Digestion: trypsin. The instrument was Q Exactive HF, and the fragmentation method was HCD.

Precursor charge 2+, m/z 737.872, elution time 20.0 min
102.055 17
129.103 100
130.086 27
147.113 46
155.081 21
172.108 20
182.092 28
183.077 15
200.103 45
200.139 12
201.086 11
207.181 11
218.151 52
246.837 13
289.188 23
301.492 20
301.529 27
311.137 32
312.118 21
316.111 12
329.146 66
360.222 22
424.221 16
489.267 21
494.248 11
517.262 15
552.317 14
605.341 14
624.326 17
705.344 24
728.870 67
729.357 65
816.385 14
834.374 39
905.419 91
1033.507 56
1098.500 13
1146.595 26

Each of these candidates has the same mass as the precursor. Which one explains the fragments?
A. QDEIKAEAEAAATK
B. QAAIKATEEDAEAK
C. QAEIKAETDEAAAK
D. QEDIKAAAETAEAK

Final answer: C, QAEIKAETDEAAAK. Count the b and y ions that match: 1 for A, 3 for B, 13 for C and 2 for D.

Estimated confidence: 0.99
Peaks accounted for: 147.113 (y1), 218.151 (y2), 289.188 (y3), 360.222 (y4), 489.267 (y5), 705.344 (y7), 834.374 (y8), 905.419 (y9), 1033.507 (y10), 517.262 (y10^2+), 1146.595 (y11), 200.103 (b2), 329.146 (b3), 129.103 (y1-H2O), 130.086 (y1-NH3), 200.139 (y2-H2O), 816.385 (y8-H2O), 182.092 (b2-H2O), 183.077 (b2-NH3), 311.137 (b3-H2O), 312.118 (b3-NH3), 424.221 (b4-H2O), 552.317 (b5-H2O), 624.326 (b6-NH3), 1098.500 (b10-NH3), 172.108 (a2), 728.870 (prec-H2O^2+), 729.357 (prec-NH3^2+), 201.086 (int(AE)), 316.111 (int(DEA)), 102.055 (imm. E)